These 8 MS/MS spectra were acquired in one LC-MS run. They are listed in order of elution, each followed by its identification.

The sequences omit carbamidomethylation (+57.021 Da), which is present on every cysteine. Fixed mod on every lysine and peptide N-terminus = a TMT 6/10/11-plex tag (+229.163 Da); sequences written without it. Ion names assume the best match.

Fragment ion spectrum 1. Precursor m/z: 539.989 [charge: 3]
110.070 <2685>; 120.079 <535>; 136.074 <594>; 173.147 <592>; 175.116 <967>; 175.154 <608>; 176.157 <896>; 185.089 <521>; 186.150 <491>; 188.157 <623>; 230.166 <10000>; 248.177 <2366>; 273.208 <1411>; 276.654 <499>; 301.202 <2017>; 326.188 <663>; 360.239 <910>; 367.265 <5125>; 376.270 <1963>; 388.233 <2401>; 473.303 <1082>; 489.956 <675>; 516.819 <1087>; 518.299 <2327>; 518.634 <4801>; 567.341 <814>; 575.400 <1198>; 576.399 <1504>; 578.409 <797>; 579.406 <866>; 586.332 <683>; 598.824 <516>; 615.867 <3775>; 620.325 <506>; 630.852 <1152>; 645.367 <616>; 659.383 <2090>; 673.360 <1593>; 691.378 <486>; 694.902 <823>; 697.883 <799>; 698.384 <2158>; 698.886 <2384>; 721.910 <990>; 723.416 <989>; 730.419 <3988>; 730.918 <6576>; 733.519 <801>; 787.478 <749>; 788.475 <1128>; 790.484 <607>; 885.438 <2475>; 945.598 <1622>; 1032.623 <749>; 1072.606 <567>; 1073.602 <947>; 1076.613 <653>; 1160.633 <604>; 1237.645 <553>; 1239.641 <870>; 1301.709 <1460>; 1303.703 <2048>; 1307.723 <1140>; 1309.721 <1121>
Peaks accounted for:
* 230.166 = whole tag
* 273.208 = a1
* 301.202 = b1
* 360.239 = a2
* 367.265 = y2²⁺
* 376.270 = y1
* 388.233 = b2
* 473.303 = y4²⁺
* 516.819 = y5²⁺
* 567.341 = y6²⁺
* 586.332 = b4
* 615.867 = y7²⁺
* 645.367 = a5
* 659.383 = y8²⁺
* 673.360 = b5
* 733.519 = y2
* 885.438 = b7
* 945.598 = y4
* 1032.623 = y5
Call: ASPTSPDKK (secure, 99%)
PTMs: only the fixed ones | Calculated mass: 1616.9706 Da | From protein: Guanine nucleotide exchange factor DBS (Mcf2l, E9PXE2)

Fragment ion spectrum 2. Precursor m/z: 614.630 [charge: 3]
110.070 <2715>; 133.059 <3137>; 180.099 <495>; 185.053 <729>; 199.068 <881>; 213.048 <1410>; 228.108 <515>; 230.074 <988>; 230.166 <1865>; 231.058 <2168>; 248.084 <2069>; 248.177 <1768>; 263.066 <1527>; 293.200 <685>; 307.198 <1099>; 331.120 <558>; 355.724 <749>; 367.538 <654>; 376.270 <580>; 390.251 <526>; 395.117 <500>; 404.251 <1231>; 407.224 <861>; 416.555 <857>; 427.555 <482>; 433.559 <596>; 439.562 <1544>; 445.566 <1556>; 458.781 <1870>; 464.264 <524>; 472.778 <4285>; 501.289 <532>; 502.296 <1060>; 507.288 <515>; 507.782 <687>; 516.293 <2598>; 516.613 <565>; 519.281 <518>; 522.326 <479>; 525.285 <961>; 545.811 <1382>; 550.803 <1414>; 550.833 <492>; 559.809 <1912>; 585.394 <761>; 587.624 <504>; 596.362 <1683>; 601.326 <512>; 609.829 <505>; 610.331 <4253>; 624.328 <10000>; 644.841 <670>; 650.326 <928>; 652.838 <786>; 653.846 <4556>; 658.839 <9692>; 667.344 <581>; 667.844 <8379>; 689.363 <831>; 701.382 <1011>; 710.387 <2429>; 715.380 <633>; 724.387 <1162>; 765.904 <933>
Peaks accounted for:
* 110.070 = Imm-H
* 133.059 = y1
* 230.074 = y2-H2O
* 230.166 = whole tag
* 231.058 = y2-NH3
* 248.084 = y2
* 263.066 = int M(ox)D
* 307.198 = b3²⁺
* 331.120 = y3-CH4SO
* 355.724 = b4²⁺
* 395.117 = y3
* 404.251 = b5²⁺
* 464.264 = b6-NH3²⁺
* 472.778 = b6²⁺
* 507.288 = b7-H2O²⁺
* 507.782 = b7-NH3²⁺
* 516.293 = b7²⁺
* 550.803 = b8-H2O²⁺
* 559.809 = b8²⁺
* 585.394 = a3
* 596.362 = b3-NH3
* 624.328 = b9²⁺
* 658.839 = b10-H2O²⁺
* 667.844 = b10²⁺
* 715.380 = b11-H2O²⁺
* 724.387 = b11²⁺
Call: LRNPPHSSESLM(ox)DN (secure, 99%)
PTMs: oxidation on M12 | Calculated mass: 1840.8941 Da | From protein: Snurportin-1 (Snupn, Q80W37)

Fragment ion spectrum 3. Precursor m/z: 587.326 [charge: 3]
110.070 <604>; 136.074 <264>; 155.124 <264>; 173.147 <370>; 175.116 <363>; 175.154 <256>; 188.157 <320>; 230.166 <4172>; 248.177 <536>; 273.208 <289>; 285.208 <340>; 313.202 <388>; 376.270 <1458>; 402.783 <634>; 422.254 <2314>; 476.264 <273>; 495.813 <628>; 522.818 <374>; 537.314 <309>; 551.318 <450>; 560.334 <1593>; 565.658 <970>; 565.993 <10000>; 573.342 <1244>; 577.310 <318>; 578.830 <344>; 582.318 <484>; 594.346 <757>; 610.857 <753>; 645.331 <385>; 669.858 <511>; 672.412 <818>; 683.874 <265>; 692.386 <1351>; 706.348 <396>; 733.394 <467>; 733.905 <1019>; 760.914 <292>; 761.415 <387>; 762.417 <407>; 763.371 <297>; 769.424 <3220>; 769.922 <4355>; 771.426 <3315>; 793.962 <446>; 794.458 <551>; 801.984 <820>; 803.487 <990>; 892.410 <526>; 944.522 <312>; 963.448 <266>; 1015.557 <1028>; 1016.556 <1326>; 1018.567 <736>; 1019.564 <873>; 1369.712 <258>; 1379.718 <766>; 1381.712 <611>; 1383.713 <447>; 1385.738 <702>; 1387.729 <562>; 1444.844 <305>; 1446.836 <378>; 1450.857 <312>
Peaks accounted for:
* 136.074 = Imm-Y
* 230.166 = whole tag
* 376.270 = y1
* 402.783 = y3²⁺
* 476.264 = b2-CH4SO
* 495.813 = y5²⁺
* 560.334 = y6²⁺
* 565.993 = precursor-CH4SO³⁺
* 577.310 = b3-CH4SO
* 610.857 = y7²⁺
* 683.874 = y8-NH3²⁺
* 692.386 = y8²⁺
* 706.348 = b4-CH4SO
* 763.371 = b5-CH4SO
* 892.410 = b6-CH4SO
* 963.448 = b7-CH4SO
Call: M(ox)YTEGEAKK (probable, 90%)
PTMs: oxidation on M1 | Calculated mass: 1758.9795 Da | From protein: Acylphosphatase-2 (Acyp2, P56375)

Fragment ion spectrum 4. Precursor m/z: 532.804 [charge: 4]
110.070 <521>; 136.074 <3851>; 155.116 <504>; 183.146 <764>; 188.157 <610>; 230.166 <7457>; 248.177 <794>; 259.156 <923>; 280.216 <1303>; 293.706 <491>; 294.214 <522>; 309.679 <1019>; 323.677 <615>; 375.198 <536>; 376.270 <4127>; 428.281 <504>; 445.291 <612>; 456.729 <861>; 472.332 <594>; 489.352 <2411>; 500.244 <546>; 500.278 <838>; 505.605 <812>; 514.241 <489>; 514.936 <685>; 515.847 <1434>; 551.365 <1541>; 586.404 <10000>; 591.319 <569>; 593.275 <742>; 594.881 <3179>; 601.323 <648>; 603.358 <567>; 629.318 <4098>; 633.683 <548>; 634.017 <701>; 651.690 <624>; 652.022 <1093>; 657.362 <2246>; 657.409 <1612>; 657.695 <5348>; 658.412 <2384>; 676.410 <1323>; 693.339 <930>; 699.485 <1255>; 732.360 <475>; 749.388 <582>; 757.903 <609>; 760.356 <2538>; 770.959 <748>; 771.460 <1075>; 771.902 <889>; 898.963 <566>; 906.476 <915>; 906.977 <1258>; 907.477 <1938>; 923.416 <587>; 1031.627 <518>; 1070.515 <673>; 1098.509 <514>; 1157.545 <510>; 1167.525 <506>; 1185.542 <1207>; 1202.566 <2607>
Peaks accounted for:
* 136.074 = Imm-Y
* 230.166 = whole tag
* 259.156 = b2²⁺
* 293.706 = y3²⁺
* 323.677 = b3²⁺
* 376.270 = y1
* 445.291 = int SK
* 472.332 = y4²⁺
* 489.352 = y2
* 500.278 = b2-NH3
* 514.241 = b6²⁺
* 514.936 = b9³⁺
* 515.847 = y5²⁺
* 551.365 = y6²⁺
* 586.404 = y3
* 593.275 = b8²⁺
* 594.881 = y7²⁺
* 603.358 = int SASK
* 629.318 = b3-NH3
* 676.410 = y8²⁺
* 760.356 = b4-NH3
* 771.902 = b9²⁺
* 923.416 = b5-NH3
* 1070.515 = a7
* 1098.509 = b7
* 1157.545 = a8
* 1167.525 = b8-H2O
* 1185.542 = b8
Call: MREMYSASKPLK (secure, 99%)
PTMs: only the fixed ones | Calculated mass: 2127.2153 Da

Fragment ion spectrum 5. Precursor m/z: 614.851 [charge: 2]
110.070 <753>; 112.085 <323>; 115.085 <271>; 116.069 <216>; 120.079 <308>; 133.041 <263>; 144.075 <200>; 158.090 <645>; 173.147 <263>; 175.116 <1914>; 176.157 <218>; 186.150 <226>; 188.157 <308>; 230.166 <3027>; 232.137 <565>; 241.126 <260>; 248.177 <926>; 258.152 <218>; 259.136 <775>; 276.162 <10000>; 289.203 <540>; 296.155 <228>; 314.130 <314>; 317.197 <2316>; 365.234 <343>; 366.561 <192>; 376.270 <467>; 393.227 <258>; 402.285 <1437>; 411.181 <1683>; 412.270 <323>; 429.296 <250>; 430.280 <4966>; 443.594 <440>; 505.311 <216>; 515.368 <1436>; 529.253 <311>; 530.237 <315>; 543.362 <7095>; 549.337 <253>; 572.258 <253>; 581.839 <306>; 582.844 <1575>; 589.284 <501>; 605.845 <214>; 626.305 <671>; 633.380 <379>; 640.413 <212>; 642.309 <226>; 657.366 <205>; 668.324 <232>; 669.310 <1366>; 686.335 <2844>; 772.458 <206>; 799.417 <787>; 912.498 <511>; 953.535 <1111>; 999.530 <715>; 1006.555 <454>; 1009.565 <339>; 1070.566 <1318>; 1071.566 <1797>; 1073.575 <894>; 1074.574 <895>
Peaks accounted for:
* 112.085 = Imm-R-NH3
* 158.090 = y1-NH3
* 175.116 = y1
* 230.166 = whole tag
* 258.152 = y2-H2O
* 259.136 = y2-NH3
* 276.162 = y2
* 289.203 = a1
* 296.155 = int PPT
* 314.130 = int PTD
* 317.197 = b1
* 402.285 = a2
* 411.181 = int PPTD
* 412.270 = b2-H2O
* 430.280 = b2
* 515.368 = a3
* 543.362 = b3
* 572.258 = y5-NH3
* 589.284 = y5
* 605.845 = precursor-H2O²⁺
* 640.413 = b4
* 668.324 = y6-H2O
* 669.310 = y6-NH3
* 686.335 = y6
* 799.417 = y7
* 912.498 = y8
* 953.535 = b7
Call: SLLPPTDTR (secure, 99%)
PTMs: only the fixed ones | Calculated mass: 1227.7026 Da

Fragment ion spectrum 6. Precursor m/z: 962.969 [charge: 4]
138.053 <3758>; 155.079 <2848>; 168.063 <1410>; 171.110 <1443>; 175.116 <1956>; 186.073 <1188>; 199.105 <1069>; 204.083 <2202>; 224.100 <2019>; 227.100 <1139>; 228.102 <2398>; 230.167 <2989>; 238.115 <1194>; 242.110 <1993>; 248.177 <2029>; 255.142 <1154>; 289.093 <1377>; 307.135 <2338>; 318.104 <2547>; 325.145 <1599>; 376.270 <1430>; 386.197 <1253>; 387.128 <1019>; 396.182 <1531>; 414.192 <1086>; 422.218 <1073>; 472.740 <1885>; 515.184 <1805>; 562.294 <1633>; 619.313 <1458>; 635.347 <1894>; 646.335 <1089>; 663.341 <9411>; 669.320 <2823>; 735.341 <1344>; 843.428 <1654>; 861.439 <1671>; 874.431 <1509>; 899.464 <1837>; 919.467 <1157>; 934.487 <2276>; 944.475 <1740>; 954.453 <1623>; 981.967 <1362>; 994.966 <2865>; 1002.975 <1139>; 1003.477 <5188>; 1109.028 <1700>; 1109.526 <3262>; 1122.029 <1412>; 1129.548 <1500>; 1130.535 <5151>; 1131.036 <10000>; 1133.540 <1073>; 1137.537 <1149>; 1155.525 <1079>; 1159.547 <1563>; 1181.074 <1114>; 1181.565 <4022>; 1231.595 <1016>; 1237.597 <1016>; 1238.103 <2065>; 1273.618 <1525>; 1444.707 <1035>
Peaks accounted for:
* 175.116 = y1
* 224.100 = int PGS-H2O
* 230.167 = whole tag
* 242.110 = int PGS
* 255.142 = y2-NH3
* 414.192 = int PGSTA
* 562.294 = b4
* 619.313 = y5
* 635.347 = a5
* 663.341 = b5
* 843.428 = b7-H2O
* 861.439 = b7
* 874.431 = y8
* 944.475 = b8-H2O
* 954.453 = y18²⁺
* 1002.975 = y19²⁺
* 1122.029 = y22-NH3²⁺
* 1129.548 = y11
* 1130.535 = y22²⁺
* 1131.036 = y22²⁺ M+1
* 1237.597 = y24²⁺
* 1238.103 = y24²⁺ M+1
Call: SGTSTPTTPGSTAITPGTPPSYSSRTPGTPGTPSYPR (probable, 90%)
PTMs: only the fixed ones | Calculated mass: 3847.9067 Da | From protein: Microtubule-associated protein 2 (Map2, P20357)

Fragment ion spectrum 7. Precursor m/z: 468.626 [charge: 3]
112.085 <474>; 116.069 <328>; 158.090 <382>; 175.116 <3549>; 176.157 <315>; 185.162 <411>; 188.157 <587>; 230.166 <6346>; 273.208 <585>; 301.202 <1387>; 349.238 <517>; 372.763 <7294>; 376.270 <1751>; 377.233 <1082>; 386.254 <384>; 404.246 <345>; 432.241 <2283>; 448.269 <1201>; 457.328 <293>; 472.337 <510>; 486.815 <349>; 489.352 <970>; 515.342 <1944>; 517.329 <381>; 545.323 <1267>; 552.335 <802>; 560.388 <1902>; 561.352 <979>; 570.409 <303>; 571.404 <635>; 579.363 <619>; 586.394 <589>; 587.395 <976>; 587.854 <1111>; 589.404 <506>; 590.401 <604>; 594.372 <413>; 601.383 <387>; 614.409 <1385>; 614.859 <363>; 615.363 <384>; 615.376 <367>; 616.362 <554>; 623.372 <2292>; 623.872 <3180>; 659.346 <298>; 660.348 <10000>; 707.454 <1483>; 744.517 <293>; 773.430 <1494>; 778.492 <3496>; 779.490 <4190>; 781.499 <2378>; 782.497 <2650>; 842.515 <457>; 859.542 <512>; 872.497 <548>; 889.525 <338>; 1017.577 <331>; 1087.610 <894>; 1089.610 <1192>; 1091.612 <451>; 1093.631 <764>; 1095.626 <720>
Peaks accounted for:
* 112.085 = Imm-R-NH3
* 158.090 = y1-NH3
* 175.116 = y1
* 230.166 = whole tag
* 273.208 = a1
* 301.202 = b1
* 372.763 = y4²⁺
* 404.246 = a2
* 432.241 = b2
* 457.328 = int VK
* 486.815 = y6²⁺
* 515.342 = y2-NH3
* 517.329 = a3
* 545.323 = b3
* 552.335 = y7²⁺
* 570.409 = int IVK
* 614.409 = y3-NH3
* 615.376 = b7²⁺
* 660.348 = b4
* 744.517 = y4
* 773.430 = b5
* 842.515 = y5-NH3
* 859.542 = y5
* 872.497 = b6
Call: AMLDIVKR (secure, 99%)
PTMs: only the fixed ones | Calculated mass: 1402.8736 Da | From protein: Metabotropic glutamate receptor 1 (Grm1, P97772)

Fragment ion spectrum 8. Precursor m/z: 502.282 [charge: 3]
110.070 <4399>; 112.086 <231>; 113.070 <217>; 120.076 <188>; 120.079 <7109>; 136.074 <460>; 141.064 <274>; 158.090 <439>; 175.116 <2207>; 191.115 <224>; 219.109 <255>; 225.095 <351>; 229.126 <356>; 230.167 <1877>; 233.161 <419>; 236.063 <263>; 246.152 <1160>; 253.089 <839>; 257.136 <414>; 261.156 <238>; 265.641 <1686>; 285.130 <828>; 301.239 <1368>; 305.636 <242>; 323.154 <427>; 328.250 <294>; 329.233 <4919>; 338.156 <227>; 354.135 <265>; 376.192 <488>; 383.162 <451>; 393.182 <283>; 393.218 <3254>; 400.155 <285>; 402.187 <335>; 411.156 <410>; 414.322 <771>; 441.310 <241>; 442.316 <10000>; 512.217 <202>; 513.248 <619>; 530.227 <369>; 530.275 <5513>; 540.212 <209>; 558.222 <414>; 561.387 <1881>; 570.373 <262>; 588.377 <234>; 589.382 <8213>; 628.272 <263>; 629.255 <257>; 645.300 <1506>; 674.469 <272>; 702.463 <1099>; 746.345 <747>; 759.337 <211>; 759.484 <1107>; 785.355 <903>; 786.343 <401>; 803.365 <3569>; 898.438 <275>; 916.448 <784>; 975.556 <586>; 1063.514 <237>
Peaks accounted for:
* 110.070 = Imm-H
* 112.086 = Imm-R-NH3
* 120.079 = Imm-F
* 158.090 = y1-NH3
* 175.116 = y1
* 191.115 = int FA-CO
* 219.109 = int FA
* 225.095 = int DH-CO
* 229.126 = y2-NH3
* 230.167 = whole tag
* 233.161 = int LF-CO
* 246.152 = y2
* 253.089 = int DH
* 257.136 = int HF-CO
* 261.156 = int LF
* 265.641 = y4²⁺
* 285.130 = int HF
* 301.239 = a1
* 323.154 = y5²⁺
* 329.233 = b1
* 354.135 = int TDH
* 376.192 = y3-NH3
* 393.182 = y7-H2O²⁺
* 393.218 = y3
* 400.155 = int DHF
* 402.187 = y7²⁺
* 411.156 = int GTDH
* 414.322 = a2
* 442.316 = b2
* 513.248 = y4-NH3
* 530.275 = y4
* 561.387 = a3
* 589.382 = b3
* 628.272 = y5-NH3
* 645.300 = y5
* 674.469 = a4
* 702.463 = b4
* 746.345 = y6
* 759.484 = b5
* 785.355 = y7-H2O
* 786.343 = y7-NH3
* 803.365 = y7
* 898.438 = y8-H2O
* 916.448 = y8
* 975.556 = b7
* 1063.514 = y9
Call: VLFLGTDHFAR (secure, 99%)
PTMs: only the fixed ones | Calculated mass: 1503.8401 Da | From protein: Methionyl-tRNA formyltransferase, mitochondrial (Mtfmt, Q9D799)

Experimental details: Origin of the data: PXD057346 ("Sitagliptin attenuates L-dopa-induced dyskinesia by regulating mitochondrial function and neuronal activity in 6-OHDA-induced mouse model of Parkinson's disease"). In terms of species, the sample is from Mus musculus. Striatal proteins digested on S-Trap with trypsin/LysC, TMT 11-plex labelled, pooled, high-pH reversed-phase fractionated into 24 fractions; nanoLC on C18 with Orbitrap Exploris 240 plus FAIMS Pro (CV -45/-60), HCD MS/MS. Experimental condition: run type: fraction series; material: striatum; mixed conditions: vehicle + L-dopa and sitagliptin + L-dopa; fraction: fraction 01. Proteolytic enzyme: trypsin. The instrument in this experiment was Orbitrap Exploris 240; ions were fragmented by HCD.